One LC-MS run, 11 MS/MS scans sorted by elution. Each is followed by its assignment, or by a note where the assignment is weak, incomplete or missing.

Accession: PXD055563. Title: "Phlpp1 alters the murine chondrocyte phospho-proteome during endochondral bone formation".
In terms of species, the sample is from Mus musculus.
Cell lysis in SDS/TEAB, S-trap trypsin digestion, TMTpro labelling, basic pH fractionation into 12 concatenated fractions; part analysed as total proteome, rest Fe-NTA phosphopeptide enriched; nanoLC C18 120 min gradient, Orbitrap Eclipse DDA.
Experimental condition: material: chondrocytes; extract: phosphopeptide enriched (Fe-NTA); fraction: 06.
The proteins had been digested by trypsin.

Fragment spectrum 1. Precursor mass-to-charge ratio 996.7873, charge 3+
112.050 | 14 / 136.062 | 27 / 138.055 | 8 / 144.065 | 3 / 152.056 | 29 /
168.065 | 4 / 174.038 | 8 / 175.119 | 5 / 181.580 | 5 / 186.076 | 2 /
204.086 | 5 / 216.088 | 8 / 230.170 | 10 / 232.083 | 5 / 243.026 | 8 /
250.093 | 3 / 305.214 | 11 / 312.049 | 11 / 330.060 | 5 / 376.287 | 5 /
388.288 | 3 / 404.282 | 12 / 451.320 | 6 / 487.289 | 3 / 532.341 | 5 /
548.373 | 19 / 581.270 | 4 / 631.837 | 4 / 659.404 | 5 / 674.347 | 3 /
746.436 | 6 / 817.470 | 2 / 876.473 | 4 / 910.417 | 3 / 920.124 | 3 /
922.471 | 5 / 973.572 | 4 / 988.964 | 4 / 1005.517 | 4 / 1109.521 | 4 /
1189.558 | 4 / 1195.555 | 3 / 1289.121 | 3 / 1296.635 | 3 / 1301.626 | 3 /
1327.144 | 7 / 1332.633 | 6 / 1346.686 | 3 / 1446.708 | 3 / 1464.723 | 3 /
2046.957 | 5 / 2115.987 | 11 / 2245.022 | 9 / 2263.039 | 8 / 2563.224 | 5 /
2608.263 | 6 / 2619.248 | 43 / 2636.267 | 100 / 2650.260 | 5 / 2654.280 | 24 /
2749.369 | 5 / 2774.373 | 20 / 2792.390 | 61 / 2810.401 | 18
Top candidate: (+304.21)-VQSQEETRS(+79.97)DEEDRAS(+79.97)EPK(+304.21), moderate, 80%; (+304.21)-VQSQEET(+79.97)RSDEEDRAS(+79.97)EPK(+304.21), very low, 5%
Too few site-determining ions to place the modification firmly.
Explained peaks under the best match:
mz,ion
305.21,intact tag
376.29,a1
404.28,b1
451.32,y1
487.29,y6-98^2
532.34,b2
548.37,y2
631.84,b8^2
659.40,y3-18
746.44,y4-98
817.47,y5-98
876.47,b5
910.42,b13-98^2
973.57,y6-98
1005.52,b6
1346.69,y9-98
1446.71,b10-98
2046.96,b15-98

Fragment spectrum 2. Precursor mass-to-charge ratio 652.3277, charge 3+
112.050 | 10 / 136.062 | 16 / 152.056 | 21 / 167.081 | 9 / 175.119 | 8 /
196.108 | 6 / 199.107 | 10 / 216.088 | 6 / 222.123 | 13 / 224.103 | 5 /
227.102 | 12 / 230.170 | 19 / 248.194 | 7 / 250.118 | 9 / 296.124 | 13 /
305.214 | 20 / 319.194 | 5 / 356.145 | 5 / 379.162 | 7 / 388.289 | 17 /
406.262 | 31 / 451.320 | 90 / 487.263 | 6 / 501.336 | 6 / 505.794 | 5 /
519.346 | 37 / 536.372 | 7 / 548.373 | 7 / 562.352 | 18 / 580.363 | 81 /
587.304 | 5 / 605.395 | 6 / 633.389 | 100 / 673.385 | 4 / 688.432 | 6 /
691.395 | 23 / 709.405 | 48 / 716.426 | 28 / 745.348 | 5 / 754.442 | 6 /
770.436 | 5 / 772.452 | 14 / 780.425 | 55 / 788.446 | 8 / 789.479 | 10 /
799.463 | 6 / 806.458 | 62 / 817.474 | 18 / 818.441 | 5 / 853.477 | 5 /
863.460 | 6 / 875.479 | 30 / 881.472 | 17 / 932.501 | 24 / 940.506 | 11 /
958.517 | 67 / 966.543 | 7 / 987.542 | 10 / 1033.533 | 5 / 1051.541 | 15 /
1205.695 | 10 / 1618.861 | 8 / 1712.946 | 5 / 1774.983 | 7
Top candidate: (+304.21)-TLNM(+15.99)TTS(+79.97)PEEK(+304.21), high, 95%
Explained peaks:
mz,ion
199.11,internal-PE-28
227.10,internal-PE
305.21,intact tag
356.15,internal-PEE
406.26,b1
451.32,y1
501.34,b2-18
519.35,b2
562.35,y2-18
580.36,y2
605.40,a3
633.39,b3
691.40,y3-18
709.41,y3
716.43,b4-64
780.43,b4
788.45,y4-18
806.46,y4
817.47,b5-64
853.48,a5
863.46,b5-18
875.48,y5-98
881.47,b5
1051.54,b7-98

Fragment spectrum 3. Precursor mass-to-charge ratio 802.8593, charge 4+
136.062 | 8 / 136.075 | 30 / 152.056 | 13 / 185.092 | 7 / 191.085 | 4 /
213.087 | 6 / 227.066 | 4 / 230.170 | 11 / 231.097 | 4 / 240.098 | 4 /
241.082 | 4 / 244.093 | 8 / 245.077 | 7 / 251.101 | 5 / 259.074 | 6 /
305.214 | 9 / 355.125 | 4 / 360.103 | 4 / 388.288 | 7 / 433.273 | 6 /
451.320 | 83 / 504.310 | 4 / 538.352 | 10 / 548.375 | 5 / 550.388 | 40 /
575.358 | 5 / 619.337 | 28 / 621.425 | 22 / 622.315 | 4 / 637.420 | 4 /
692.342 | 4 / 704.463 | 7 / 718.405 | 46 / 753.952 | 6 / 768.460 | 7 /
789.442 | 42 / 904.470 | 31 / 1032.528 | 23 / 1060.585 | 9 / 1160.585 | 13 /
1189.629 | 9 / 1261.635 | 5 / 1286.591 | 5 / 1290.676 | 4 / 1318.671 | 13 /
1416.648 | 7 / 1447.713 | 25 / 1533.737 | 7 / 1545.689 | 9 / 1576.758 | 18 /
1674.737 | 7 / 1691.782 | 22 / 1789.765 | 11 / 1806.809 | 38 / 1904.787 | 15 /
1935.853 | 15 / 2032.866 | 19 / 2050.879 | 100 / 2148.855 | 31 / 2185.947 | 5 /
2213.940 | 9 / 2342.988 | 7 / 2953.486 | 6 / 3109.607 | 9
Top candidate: (+304.21)-NRPGYVS(+79.97)EEEEDDEDYEM(+15.99)AVK(+304.21), very high, 99%
Explained peaks:
mz,ion
136.08,immonium Y
227.07,internal-ED-18
245.08,internal-ED
305.21,intact tag
360.10,internal-EDD
451.32,y1
550.39,y2
575.36,b2
621.43,y3
704.46,y4-64
768.46,y4
1189.63,b8-98
1318.67,b9-98
1416.65,b9
1447.71,b10-98
1545.69,b10
1576.76,b11-98
1674.74,b11
1691.78,b12-98
1789.77,b12
1806.81,b13-98
1904.79,b13
1935.85,b14-98
2032.87,y14-18
2148.86,b15
2213.94,b16-98
2342.99,b17-98

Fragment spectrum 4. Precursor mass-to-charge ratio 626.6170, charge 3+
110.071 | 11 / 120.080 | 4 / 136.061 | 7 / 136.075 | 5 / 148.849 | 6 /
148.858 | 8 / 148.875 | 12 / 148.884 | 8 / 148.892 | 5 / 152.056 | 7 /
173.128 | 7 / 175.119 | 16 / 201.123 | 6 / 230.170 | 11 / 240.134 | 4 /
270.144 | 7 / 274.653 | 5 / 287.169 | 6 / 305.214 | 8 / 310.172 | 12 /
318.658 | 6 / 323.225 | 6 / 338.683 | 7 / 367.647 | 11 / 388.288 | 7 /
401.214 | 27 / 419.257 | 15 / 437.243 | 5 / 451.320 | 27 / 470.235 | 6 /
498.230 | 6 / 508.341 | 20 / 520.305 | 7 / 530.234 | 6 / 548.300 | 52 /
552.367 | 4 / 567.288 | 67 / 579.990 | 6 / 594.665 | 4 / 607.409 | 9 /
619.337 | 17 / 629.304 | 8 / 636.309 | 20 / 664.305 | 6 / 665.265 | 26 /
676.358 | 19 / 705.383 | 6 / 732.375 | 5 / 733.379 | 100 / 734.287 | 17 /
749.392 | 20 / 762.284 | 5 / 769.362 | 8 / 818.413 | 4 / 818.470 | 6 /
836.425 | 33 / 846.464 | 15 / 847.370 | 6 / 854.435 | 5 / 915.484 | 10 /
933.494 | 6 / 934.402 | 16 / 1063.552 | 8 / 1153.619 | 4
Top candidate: (+304.21)-NEAGGLSLS(+79.97)PS(+79.97)PER, very high, 99%
Explained peaks:
mz,ion
173.13,internal-LS-28
175.12,y1
201.12,internal-LS
305.21,intact tag
367.65,y6-98^2
401.21,y3
419.26,b1
470.24,y4-98
520.31,a2
548.30,b2
567.29,y5-98
619.34,b3
665.27,y5
676.36,b4
705.38,a5
733.38,b5
734.29,y6-98
818.47,a6
846.46,b6
847.37,y7-98
915.48,b7-18
933.49,b7
934.40,y8-98

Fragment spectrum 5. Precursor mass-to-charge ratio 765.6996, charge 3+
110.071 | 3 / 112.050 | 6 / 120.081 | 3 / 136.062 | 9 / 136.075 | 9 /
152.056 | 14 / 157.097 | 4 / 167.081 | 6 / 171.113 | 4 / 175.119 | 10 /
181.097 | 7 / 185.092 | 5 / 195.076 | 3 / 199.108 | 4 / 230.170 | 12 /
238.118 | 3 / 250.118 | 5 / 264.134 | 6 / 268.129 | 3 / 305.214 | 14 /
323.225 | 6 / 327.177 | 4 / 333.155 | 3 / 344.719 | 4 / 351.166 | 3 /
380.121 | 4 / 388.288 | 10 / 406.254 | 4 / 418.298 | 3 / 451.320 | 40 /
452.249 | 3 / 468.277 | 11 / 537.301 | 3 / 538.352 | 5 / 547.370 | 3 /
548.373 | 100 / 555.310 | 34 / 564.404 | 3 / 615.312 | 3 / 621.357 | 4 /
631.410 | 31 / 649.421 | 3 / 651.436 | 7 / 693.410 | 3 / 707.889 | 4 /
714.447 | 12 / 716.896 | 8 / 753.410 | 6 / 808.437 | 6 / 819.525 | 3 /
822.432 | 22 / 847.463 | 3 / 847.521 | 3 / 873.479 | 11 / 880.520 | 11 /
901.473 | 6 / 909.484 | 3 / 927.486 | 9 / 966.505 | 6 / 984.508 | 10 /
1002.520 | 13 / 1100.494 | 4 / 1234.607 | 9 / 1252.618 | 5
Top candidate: (+304.21)-YSPTS(+79.97)PTYS(+79.97)PTTPK(+304.21), low, 45%; (+304.21)-YSPTS(+79.97)PTYSPTT(+79.97)PK(+304.21), very low, 20%; (+304.21)-YSPTS(+79.97)PT(+79.97)YSPTTPK(+304.21), very low, 10%; (+304.21)-YSPTS(+79.97)PTYSPT(+79.97)TPK(+304.21), very low, 10%
Too few site-determining ions to place the modification firmly.
Explained peaks under the best match:
mz,ion
136.08,immonium Y
157.10,internal-SP-28
167.08,internal-SP-18
171.11,internal-PT-28
181.10,internal-PT-18
185.09,internal-SP
199.11,internal-PT
305.21,intact tag
451.32,y1
468.28,b1
537.30,b2-18
548.37,y2
555.31,b2
631.41,y3-18
649.42,y3
753.41,b4
822.43,b5-98
847.52,y5
1100.49,b7-18

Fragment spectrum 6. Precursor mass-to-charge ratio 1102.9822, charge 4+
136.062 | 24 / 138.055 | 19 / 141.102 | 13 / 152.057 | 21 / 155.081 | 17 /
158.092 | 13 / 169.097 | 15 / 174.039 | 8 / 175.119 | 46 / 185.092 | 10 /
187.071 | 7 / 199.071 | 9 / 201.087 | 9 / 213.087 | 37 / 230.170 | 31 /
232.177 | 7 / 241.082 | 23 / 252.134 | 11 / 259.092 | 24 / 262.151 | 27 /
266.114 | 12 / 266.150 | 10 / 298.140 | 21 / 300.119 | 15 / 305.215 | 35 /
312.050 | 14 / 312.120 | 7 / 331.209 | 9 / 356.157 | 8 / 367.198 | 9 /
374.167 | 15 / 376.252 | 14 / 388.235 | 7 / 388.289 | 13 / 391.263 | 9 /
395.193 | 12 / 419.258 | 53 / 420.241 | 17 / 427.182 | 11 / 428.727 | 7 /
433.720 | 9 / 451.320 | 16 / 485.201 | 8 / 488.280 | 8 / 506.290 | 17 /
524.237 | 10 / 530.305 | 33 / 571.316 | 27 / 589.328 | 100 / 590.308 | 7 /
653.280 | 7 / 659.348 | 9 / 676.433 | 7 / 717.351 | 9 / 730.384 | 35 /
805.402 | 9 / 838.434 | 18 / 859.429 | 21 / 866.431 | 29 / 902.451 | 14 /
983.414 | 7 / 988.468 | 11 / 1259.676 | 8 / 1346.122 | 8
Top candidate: (+304.21)-NST(+79.97)PSEPDS(+79.97)GQGPPAEEEEGEEEAAK(+304.21)EEAEAQGVR, low, 55%; (+304.21)-NSTPS(+79.97)EPDS(+79.97)GQGPPAEEEEGEEEAAK(+304.21)EEAEAQGVR, very low, 30%
Too few site-determining ions to place the modification firmly.
Explained peaks under the best match:
mz,ion
158.09,y1-17
175.12,y1
252.13,internal-GPP
266.15,internal-PPA
298.14,internal-PAE
305.22,intact tag
331.21,y3
391.26,a1
395.19,internal-PPAE
419.26,b1
427.18,internal-PAEE
488.28,b2-18
506.29,b2
524.24,internal-PPAEE
530.31,y5
589.33,b3-98
653.28,internal-PPAEEE
659.35,y6
730.38,y7
859.43,y8
902.45,b6-98
983.41,b6-17
988.47,y9
1346.12,y22^2

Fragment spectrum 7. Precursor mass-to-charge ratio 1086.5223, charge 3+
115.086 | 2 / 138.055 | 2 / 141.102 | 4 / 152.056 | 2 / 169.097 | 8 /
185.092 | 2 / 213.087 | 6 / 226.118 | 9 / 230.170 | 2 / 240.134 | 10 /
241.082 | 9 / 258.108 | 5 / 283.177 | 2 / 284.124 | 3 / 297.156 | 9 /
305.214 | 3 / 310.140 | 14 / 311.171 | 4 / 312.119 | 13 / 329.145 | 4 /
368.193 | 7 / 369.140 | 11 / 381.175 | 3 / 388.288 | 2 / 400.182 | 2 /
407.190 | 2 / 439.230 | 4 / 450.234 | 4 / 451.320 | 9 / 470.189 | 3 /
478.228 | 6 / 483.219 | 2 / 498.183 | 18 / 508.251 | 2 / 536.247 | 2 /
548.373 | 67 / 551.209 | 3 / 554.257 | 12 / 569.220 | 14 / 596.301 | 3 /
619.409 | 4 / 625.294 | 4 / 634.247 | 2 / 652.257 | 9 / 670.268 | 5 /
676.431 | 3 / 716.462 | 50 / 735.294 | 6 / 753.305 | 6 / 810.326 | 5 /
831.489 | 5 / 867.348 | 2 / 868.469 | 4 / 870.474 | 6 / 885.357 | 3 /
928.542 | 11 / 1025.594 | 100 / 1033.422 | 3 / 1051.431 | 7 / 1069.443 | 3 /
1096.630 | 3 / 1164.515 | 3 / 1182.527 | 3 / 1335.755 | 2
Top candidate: (+42.01)-S(+79.97)EAGEATTGGTTLPQAAADAPAAAPPDPAPK(+304.21), very high, 99%
Explained peaks:
mz,ion
141.10,internal-AP-28
169.10,internal-AP
185.09,internal-PD-28
213.09,internal-PD
226.12,internal-PQ
240.13,internal-APA
241.08,b2-98
258.11,internal-EAG
284.12,internal-DAP
297.16,internal-PQA
305.21,intact tag
310.14,internal-PPD
311.17,internal-APAA
312.12,b3-98
329.15,internal-AGEA
368.19,internal-PQAA
369.14,b4-98
381.18,internal-APPD
407.19,internal-PPDP
439.23,internal-PQAAA
451.32,y1
478.23,internal-PPDPA
498.18,b5-98
548.37,y2
554.26,internal-PQAAAD
569.22,b6-98
619.41,y3
670.27,b7-98
716.46,y4
831.49,y5
885.36,b10-98
928.54,y6
1025.59,y7
1096.63,y8
1335.76,y11

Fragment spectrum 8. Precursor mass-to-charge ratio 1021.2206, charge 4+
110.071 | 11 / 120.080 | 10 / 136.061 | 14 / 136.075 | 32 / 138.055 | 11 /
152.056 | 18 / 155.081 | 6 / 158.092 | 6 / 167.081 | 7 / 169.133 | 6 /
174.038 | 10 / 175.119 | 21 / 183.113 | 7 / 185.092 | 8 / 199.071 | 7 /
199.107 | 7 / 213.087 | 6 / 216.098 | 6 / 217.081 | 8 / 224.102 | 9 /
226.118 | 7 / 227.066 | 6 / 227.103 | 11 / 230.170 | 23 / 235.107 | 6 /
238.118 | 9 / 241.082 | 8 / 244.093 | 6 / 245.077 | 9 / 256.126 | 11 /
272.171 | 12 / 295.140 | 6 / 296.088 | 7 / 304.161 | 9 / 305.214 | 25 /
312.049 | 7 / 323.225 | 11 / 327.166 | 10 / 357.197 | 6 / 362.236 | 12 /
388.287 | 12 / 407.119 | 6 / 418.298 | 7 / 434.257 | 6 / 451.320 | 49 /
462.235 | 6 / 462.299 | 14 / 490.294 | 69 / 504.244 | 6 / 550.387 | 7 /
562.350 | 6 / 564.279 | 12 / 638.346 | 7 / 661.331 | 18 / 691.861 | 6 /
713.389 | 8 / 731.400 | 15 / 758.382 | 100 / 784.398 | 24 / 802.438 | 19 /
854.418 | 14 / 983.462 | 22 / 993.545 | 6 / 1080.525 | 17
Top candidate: (+304.21)-GQPGSAYDGTGQPSAAYLSMSQGAVANANST(+79.97)PPPYER, very low, 35%; (+304.21)-GQPGSAYDGTGQPSAAYLSMSQGAVANANS(+79.97)TPPPYER, very low, 20%; (+304.21)-GQPGSAYDGTGQPS(+79.97)AAYLSMSQGAVANANSTPPPYER, very low, 10%; (+304.21)-GQPGSAYDGTGQPSAAYLS(+79.97)MSQGAVANANSTPPPYER, very low, 5%
Too few site-determining ions to place the modification firmly.
Explained peaks under the best match:
mz,ion
136.08,immonium Y
155.08,internal-PG
158.09,y1-17
167.08,internal-PS-18
175.12,y1
185.09,internal-PS
216.10,internal-SQ
226.12,internal-QP
235.11,internal-AY
304.16,y2
305.21,intact tag
327.17,internal-PSAA
362.24,b1
462.30,a2
490.29,b2
564.28,y4
661.33,y5
713.39,b5-18
731.40,b5
758.38,y6
802.44,b6
1080.53,b8

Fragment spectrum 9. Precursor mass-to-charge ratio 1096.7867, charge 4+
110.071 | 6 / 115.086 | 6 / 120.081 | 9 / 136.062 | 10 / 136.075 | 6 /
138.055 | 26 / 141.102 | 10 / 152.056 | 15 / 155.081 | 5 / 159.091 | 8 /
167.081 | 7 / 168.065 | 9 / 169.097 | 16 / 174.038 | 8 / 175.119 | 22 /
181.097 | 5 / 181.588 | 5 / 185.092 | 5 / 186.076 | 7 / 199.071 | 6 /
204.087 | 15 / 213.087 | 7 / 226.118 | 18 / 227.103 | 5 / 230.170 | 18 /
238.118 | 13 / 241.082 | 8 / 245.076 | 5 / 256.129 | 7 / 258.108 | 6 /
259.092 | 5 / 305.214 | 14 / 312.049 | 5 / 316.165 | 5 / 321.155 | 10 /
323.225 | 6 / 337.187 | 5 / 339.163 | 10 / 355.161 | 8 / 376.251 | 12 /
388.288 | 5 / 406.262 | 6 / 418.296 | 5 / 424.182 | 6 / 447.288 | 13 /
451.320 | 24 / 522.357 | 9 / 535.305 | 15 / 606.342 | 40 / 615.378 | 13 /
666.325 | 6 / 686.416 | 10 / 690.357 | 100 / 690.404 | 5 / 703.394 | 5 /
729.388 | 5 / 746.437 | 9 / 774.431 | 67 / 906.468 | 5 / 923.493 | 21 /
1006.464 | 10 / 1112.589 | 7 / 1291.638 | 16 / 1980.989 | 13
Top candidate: (+304.21)-TEAPAPAS(+79.97)TIPQESWPGPTTPSPTSRPPWAVDPAFAER, very low, 25%; (+304.21)-TEAPAPASTIPQESWPGPTT(+79.97)PSPTSRPPWAVDPAFAER, very low, 15%; (+304.21)-TEAPAPAST(+79.97)IPQESWPGPTTPSPTSRPPWAVDPAFAER, very low, 10%; (+304.21)-TEAPAPASTIPQES(+79.97)WPGPTTPSPTSRPPWAVDPAFAER, very low, 5%
Too few site-determining ions to place the modification firmly.
Explained peaks under the best match:
mz,ion
120.08,immonium F
159.09,immonium W
175.12,y1
238.12,internal-GPT-18
256.13,internal-GPT
305.21,intact tag
316.17,internal-PAF
337.19,internal-APAP
355.16,internal-PQE
406.26,b1
535.31,b2
606.34,b3
666.33,internal-PPWAVD
690.36,y6
703.39,b4
746.44,a5
774.43,b5
1112.59,b9-98
1980.99,y18

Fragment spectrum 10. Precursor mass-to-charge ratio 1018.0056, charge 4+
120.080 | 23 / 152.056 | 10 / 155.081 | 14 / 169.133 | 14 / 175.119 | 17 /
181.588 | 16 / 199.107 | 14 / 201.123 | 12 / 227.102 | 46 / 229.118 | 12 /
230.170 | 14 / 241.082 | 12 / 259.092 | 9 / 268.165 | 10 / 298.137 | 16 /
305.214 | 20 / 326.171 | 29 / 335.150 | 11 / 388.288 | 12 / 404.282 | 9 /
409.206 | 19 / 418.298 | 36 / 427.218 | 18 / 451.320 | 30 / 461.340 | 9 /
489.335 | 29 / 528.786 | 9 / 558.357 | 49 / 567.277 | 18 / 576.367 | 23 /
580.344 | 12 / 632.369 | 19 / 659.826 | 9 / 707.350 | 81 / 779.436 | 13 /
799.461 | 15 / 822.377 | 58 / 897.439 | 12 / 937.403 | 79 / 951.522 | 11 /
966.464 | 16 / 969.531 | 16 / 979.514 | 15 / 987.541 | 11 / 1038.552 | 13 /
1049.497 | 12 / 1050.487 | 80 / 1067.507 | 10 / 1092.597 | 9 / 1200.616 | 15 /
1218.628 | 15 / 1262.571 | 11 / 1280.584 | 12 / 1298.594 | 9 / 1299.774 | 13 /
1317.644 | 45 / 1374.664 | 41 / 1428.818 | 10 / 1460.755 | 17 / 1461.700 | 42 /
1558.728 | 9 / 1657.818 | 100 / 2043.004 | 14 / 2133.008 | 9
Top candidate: (+304.21)-LAS(+79.97)PSGSTSSGLEVVAPEVTSAPVSGPGILDDSATIC(+57.02)R, low, 50%; (+304.21)-LASPS(+79.97)GSTSSGLEVVAPEVTSAPVSGPGILDDSATIC(+57.02)R, low, 40%
Too few site-determining ions to place the modification firmly.
Explained peaks under the best match:
mz,ion
155.08,internal-GP
175.12,y1
199.11,internal-PE-28
201.12,internal-VT
227.10,internal-PE
229.12,internal-EV
268.17,internal-VAP
298.14,internal-APE
305.21,intact tag
326.17,internal-PEV
335.15,y2
418.30,b1
427.22,internal-PEVT
461.34,a2
489.34,b2
558.36,b3-98
707.35,y6
799.46,b6-98
822.38,y7
897.44,b6
937.40,y8
966.46,b7-18
987.54,b8-98
1050.49,y9
1067.51,b8-18
1218.63,b11-98
1298.59,b11-18
1317.64,y12
1374.66,y13
1460.76,b13-98
1461.70,y14
1558.73,b13

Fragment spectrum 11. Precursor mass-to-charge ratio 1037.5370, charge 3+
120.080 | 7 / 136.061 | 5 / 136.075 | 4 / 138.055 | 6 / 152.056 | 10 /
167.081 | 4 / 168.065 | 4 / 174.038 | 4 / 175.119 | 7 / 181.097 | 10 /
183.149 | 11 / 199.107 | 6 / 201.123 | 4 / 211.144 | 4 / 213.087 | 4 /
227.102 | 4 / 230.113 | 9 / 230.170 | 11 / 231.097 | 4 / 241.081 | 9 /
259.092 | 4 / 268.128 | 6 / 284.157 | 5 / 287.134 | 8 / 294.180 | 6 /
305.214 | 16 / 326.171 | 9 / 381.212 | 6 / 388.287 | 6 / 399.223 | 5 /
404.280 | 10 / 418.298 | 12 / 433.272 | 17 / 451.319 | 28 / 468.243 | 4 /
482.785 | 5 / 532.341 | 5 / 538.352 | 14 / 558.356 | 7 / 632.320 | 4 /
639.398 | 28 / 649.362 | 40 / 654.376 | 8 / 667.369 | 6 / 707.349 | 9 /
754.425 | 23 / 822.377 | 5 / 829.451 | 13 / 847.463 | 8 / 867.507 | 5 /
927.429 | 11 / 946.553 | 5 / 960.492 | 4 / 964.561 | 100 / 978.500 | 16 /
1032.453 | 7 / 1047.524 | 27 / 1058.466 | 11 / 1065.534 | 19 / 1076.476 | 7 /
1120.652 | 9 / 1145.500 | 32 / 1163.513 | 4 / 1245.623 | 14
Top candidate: (+304.21)-QFS(+79.97)PTMSPTLSSITQGVPLDTSK(+304.21), very high, 98%
Explained peaks:
mz,ion
120.08,immonium F
181.10,internal-PT-18
183.15,internal-PL-28
199.11,internal-PT
201.12,internal-LS
211.14,internal-PL
230.11,internal-TQ
287.13,internal-TQG
305.21,intact tag
326.17,internal-PLD
399.22,internal-SPTL
433.27,b1
451.32,y1
482.79,y6^2
538.35,y2
639.40,y3
649.36,b3-98
754.43,y4
847.46,b5-98
867.51,y5
927.43,b5-18
946.55,y6-18
964.56,y6
978.50,b6-98
1058.47,b6-18
1065.53,b7-98
1076.48,b6
1120.65,y8
1145.50,b7-18
1163.51,b7